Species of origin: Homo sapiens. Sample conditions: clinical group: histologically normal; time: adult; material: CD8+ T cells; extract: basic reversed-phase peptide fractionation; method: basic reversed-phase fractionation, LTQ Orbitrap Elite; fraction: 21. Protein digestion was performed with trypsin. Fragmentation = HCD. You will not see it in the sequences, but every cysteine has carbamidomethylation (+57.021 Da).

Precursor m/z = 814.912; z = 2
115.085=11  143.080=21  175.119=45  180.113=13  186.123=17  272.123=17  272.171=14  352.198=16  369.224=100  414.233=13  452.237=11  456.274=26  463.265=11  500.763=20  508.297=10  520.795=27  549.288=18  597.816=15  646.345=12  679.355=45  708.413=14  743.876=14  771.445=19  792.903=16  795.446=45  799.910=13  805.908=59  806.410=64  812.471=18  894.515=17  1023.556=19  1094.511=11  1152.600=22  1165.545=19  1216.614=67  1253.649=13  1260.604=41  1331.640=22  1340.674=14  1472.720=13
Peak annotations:
m/z 115.085: a2
m/z 143.080: b2
m/z 175.119: y1
m/z 272.123: b3
m/z 272.171: y2
m/z 352.198: y3-17
m/z 369.224: y3
m/z 456.274: y8(2+)
m/z 508.297: y4-17
m/z 520.795: y9(2+)
m/z 679.355: y12(2+)
m/z 708.413: y6-17
m/z 743.876: y13(2+)
m/z 795.446: y7-17
m/z 805.908: prec-18(2+)
m/z 806.410: prec-18(2+) iso1
m/z 812.471: y7
m/z 894.515: y8-17
m/z 1023.556: y9-17
m/z 1152.600: y10-17
m/z 1253.649: y11-17
m/z 1260.604: b12
m/z 1340.674: y12-17
Best match: AAESTEEVSSLRPPR (highly likely)
Calculated monoisotopic mass: 1627.8166 Da; Backbone bonds with an ion: 8 of 14; Source protein: Intermembrane lipid transfer protein VPS13C (VPS13C, Q709C8); Position in protein: 3584-3598; Neutral mass: 1627.809 Da; Order taken from the database: S4-E6, S9-R12